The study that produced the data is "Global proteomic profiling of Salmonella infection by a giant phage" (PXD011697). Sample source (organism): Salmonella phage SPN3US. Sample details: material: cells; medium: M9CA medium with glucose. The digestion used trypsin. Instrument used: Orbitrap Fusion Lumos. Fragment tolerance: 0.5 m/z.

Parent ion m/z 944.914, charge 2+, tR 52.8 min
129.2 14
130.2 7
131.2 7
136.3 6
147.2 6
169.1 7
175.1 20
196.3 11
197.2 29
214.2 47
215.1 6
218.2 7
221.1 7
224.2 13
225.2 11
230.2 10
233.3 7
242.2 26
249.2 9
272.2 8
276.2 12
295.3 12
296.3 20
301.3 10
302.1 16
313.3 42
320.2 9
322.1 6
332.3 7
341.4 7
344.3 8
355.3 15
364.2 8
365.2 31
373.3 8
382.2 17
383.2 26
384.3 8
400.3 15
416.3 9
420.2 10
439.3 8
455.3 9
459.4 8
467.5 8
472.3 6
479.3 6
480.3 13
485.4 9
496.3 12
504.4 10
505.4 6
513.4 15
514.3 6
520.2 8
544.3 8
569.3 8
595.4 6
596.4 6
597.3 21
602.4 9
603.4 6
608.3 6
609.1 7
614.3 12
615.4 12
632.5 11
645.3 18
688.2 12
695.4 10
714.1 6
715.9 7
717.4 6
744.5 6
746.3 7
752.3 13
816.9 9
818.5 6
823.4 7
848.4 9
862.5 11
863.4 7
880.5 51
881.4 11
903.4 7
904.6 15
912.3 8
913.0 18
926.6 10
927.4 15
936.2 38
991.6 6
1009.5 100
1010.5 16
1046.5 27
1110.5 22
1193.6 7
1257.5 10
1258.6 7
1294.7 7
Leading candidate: QLASMTFTPC[+57.0215]GSQDM[+15.9949]AK
Certainty: near certain
Molecular formula: C77H125N21O28S3; Monoisotopic mass: 1887.8165 Da; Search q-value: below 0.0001; Stretches of unproven order: Q1-L2, M5-T6, P9-C10
Matched peaks: 129.2 [y1-H2O], 147.2 [y1], 214.2 [a2], 218.2 [y2], 224.2 [b2-H2O], 242.2 [b2], 295.3 [b3-H2O], 296.3 [b3-NH3], 313.3 [b3], 365.2 [y3], 382.2 [b4-H2O], 383.2 [b4-NH3], 384.3 [b4-NH3 isotope], 400.3 [b4], 480.3 [y4], 513.4 [b5-H2O], 608.3 [y5], 614.3 [b6-H2O], 615.4 [b6-NH3], 632.5 [b6], 695.4 [y6], 752.3 [y7], 862.5 [b8-H2O], 880.5 [b8], 881.4 [b8 isotope], 936.2 [parent-H2O++], 991.6 [y9-H2O], 1009.5 [y9], 1010.5 [y9 isotope], 1110.5 [y10], 1257.5 [y11], 1258.6 [y11 isotope]